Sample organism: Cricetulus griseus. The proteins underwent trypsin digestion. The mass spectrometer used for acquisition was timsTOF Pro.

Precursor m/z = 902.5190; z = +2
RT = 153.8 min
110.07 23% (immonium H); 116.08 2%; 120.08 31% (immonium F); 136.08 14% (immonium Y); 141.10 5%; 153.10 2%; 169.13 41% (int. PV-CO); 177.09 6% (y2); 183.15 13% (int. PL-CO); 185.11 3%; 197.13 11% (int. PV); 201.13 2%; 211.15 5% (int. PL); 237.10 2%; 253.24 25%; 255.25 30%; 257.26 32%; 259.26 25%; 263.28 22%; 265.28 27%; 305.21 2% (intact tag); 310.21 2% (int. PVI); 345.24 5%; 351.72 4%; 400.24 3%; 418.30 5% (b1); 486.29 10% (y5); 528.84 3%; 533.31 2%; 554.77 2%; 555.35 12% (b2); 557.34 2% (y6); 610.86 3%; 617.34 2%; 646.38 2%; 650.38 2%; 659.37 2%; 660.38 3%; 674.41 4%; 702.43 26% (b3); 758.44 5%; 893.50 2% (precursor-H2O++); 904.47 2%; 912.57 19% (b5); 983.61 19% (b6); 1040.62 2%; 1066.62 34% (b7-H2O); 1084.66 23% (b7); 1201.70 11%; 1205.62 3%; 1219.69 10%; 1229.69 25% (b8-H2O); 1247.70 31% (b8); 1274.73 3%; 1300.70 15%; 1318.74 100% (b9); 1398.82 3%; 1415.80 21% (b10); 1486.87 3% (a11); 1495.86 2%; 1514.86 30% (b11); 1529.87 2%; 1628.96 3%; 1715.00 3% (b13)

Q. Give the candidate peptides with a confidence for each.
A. (tmtpro)-IHFPLATYAPVISA
Reliability: confident

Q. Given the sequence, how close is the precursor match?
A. The expected m/z is 902.5200, making the error -1.2 ppm.

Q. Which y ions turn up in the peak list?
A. y2, y5 and y6.